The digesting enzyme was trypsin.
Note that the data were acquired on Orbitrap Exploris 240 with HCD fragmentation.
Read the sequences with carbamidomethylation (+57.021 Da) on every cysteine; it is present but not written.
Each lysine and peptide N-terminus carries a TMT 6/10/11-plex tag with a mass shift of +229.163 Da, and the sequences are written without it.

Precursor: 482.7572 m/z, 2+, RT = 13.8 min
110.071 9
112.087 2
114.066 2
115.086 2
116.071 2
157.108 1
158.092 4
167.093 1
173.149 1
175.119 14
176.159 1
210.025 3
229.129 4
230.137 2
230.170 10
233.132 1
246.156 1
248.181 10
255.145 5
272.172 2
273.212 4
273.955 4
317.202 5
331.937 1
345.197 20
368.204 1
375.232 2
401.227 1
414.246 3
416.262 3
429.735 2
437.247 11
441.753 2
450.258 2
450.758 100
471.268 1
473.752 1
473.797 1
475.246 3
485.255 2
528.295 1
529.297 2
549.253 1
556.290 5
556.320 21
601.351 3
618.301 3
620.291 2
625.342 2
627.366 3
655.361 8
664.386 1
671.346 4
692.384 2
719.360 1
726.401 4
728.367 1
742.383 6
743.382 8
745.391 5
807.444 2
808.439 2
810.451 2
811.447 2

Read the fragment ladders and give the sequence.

Precursor m/z 482.7572 at 2+ works out to 963.500 Da neutral mass.

From a start of water plus a proton (19.018), the y ions read from the C-terminal end:
y1 175.119: +156.101 = R
y2 246.156: +71.037 = A
y4 416.262: +170.106 = tentatively A + V, or G + L/I, order unknown
Last y -> MH+ (whole peptide): 548.25 = unidentified residues

b series read N-terminus first; origin at a proton (1.007):
b1 345.197: +344.190 = tentatively D, after taking off the terminal +229.16
b3 549.253: +204.056 = tentatively G + M(+15.99), order unknown
b4 620.291: +71.038 = A
b5 719.360: +99.069 = V
What remains between the final b ion and the whole peptide (MH+, less water)? 227.14 = tentatively A + R, or L/I + N, or Q + V, order unknown

These steps get as far as [344.190 Da][204.056 Da]AVAR, leaving the gaps open.

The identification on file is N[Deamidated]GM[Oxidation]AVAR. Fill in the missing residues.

Gap 344.190 -> [TMT6plex]-N[Deamidated] (344.190)
Gap 204.056 -> GM[Oxidation] (204.057)
Whole peptide: calculated 963.501 Da, measured 963.500.

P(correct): 0.99
Explained peaks:
imm. R-NH3	112.09
y1-H2O	157.11
y1-NH3	158.09
y1	175.12
y2-NH3	229.13
whole tag	230.17
y2	246.16
a1	317.20
b1	345.20
y4	416.26
prec-CH4SO²⁺	450.76
prec-H2O²⁺	473.75
b3-CH4SO	485.26
b3	549.25
b4-CH4SO	556.29
y6-CH4SO	556.32
b4	620.29
b5-CH4SO	655.36
b5	719.36
b6-CH4SO	726.40